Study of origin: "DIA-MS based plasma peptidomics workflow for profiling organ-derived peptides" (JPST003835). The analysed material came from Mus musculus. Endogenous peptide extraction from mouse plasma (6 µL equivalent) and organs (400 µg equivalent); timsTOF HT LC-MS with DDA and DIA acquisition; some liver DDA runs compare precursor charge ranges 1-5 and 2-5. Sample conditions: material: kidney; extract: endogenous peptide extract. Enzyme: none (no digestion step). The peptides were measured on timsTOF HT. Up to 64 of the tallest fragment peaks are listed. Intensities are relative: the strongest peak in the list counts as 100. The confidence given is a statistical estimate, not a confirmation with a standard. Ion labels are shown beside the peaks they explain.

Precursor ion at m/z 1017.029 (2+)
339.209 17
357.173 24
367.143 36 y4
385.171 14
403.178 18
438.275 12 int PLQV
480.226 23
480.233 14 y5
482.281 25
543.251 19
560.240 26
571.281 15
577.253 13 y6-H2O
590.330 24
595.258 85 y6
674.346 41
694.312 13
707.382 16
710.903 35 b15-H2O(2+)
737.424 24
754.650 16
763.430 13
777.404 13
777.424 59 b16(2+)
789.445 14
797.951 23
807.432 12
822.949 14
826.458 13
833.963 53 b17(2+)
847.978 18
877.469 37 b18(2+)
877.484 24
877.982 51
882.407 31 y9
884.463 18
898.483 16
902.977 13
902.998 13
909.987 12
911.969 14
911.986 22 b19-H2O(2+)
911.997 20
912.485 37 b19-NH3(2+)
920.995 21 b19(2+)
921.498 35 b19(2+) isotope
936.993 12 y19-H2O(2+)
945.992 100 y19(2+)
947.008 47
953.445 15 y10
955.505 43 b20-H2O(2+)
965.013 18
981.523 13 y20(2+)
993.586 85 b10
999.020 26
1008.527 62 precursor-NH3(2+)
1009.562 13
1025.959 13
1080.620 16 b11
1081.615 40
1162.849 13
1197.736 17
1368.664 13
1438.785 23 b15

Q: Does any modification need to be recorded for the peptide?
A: No.

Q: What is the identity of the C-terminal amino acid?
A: Serine, S.

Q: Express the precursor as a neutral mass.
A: Multiplying (m/z − 1.00728) by 2 gives a neutral mass of 2032.043 Da.

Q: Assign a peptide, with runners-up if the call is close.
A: AAPLQVSRGLSASTVDLSSSS
Certainty: 0.99
Next best: nothing close

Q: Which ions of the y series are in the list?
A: y4, y5, y6, y9, y10, y19 and y20.